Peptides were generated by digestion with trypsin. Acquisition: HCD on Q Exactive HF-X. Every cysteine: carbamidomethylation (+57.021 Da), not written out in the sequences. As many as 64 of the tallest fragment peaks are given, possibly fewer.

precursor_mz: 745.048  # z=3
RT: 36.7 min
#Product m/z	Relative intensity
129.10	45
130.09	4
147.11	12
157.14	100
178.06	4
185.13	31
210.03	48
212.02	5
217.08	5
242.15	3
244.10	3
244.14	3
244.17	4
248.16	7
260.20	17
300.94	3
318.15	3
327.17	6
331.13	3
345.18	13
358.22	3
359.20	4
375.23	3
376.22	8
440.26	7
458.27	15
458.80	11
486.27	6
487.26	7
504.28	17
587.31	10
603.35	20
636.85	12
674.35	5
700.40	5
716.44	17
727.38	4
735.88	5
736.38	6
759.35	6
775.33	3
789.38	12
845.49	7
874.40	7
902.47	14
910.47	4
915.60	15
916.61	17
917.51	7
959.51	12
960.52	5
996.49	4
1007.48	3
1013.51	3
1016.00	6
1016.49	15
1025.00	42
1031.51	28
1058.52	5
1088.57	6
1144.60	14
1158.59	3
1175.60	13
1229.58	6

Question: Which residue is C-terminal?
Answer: K, lysine.

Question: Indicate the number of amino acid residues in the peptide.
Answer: Peptide length = 21 residues.

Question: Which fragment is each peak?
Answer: y1 +K (147.11); y2 +T (248.16); y3 +Q (376.22); y4 +Q (504.28); y5 +V (603.35); y6 +L (716.44); y7 +E (845.49); y9 +EN (1088.57); y10 +S (1175.60); y16 2+ (910.47); y18 2+ +GD (996.49); y19 2+ +G (1025.00); b2 +AI (185.13); b3 +G (242.15); b11 (1058.52); b15 2+ (759.35); y1-H2O (129.10); y1-NH3 (130.09); y3-H2O (358.22); y3-NH3 (359.20); y4-H2O (486.27); y4-NH3 (487.26); y4-NH3 2+ (244.14); y19-H2O 2+ (1016.00); y19-NH3 2+ (1016.49); a2 (157.14); internal EN (244.10); internal SEN (331.13)

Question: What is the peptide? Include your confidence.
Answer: AIGGDTSKDNVSENELVQQTK [0.99]
Probable second peptide in the scan: TDKIEIDNNADLK [z=2] - b2 (217.08); y2 (260.20); b3 (345.18); y3 (375.23); b4 (458.27); b5 (587.31); b6 (700.40); y7 (789.38); y8 (902.47); y9 (1031.51); y10 (1144.60); b11 (1229.58)